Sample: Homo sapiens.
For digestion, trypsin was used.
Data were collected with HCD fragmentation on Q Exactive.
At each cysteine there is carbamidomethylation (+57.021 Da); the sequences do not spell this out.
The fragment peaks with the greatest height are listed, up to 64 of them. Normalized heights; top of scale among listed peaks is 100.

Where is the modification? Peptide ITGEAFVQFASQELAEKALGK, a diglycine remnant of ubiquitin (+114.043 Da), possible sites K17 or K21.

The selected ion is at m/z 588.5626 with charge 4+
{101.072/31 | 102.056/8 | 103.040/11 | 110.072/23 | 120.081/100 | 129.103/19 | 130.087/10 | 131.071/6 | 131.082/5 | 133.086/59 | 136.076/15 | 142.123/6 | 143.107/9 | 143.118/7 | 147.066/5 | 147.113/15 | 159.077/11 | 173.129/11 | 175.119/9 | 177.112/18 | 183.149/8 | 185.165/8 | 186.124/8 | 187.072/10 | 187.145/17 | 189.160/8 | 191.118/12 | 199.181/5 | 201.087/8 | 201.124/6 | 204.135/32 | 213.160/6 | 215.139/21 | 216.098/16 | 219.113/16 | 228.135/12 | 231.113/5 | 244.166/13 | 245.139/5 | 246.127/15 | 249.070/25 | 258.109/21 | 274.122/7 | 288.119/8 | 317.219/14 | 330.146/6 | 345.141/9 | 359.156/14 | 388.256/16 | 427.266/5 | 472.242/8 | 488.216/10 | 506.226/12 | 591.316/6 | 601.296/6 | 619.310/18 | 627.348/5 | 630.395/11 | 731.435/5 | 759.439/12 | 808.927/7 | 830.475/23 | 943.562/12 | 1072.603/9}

y1 at 147.113, y2 at 204.135 and y4 at 388.256 will fit K17 but will not fit K21. The modification sits at K17, so the peptide is ITGEAFVQFASQELAEK(+114.04)ALGK.

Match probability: 0.99
What each peak is: 120.081 [imm F] | 204.135 [y2] | 101.072 [imm Q] | 830.475 [y7] | 258.109 [internal GEA] | 215.139 [b2] | 129.103 [y1-H2O] | 619.310 [b6] | 187.145 [a2] | 388.256 [y4] | 147.113 [y1] | 317.219 [y3] | 359.156 [internal TGEA] | 244.166 [a3] | 759.439 [y6] | 943.562 [y8] | 630.395 [y5] | 130.087 [y1-NH3] | 1072.603 [y9] | 345.141 [internal SQE] | 472.242 [b5] | 186.124 [y2-H2O] | 102.056 [imm E] | 288.119 [internal TGE] | 808.927 [y14-NH3++] | 601.296 [b6-H2O] | 591.316 [a6] | 427.266 [internal K(+114.04)AL]